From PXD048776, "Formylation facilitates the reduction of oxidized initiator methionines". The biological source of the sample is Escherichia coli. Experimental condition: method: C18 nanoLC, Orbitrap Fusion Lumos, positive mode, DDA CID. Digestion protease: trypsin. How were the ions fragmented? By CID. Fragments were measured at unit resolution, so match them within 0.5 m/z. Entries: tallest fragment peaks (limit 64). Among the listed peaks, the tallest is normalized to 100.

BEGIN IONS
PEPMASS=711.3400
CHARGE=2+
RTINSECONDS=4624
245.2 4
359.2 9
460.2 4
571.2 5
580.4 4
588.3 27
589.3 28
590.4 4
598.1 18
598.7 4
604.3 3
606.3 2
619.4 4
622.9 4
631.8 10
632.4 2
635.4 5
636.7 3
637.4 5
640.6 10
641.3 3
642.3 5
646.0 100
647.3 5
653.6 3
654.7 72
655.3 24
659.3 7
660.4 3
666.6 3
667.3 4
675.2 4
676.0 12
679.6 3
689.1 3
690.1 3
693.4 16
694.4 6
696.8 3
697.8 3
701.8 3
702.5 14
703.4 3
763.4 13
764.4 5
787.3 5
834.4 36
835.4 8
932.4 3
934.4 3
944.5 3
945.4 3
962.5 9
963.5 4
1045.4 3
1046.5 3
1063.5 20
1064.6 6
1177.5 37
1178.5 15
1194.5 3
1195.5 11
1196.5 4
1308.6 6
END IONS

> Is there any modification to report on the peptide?
Yes. What should be reported: oxidation on M9.

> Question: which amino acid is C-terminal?
Leucine or isoleucine [L/I].

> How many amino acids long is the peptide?
14 residues long.

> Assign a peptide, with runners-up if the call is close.
- NMITGAAQM(ox)DGAIL (prob. 99%)

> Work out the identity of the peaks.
[(1177.5, "b12"), (834.4, "y8"), (588.3, "b6"), (1063.5, "y11"), (1178.5, "b12 M+1"), (702.5, "prec-H2O 2+"), (763.4, "y7"), (359.2, "b3"), (962.5, "y10"), (835.4, "y8 M+1"), (659.3, "b7"), (1064.6, "y11 M+1"), (571.2, "b6-NH3"), (642.3, "b7-NH3"), (787.3, "b8"), (635.4, "y6"), (764.4, "y7 M+1"), (460.2, "b4"), (245.2, "y2"), (963.5, "y10 M+1"), (934.4, "b9"), (660.4, "b7 M+1"), (1046.5, "y11-NH3"), (641.3, "b7-H2O"), (945.4, "y10-NH3"), (944.5, "y10-H2O"), (1045.4, "y11-H2O")]

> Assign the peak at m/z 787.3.
The ion b8 gives the peak at m/z 787.3; it corresponds to the first 8 residues (NMITGAAQ), charge 1+.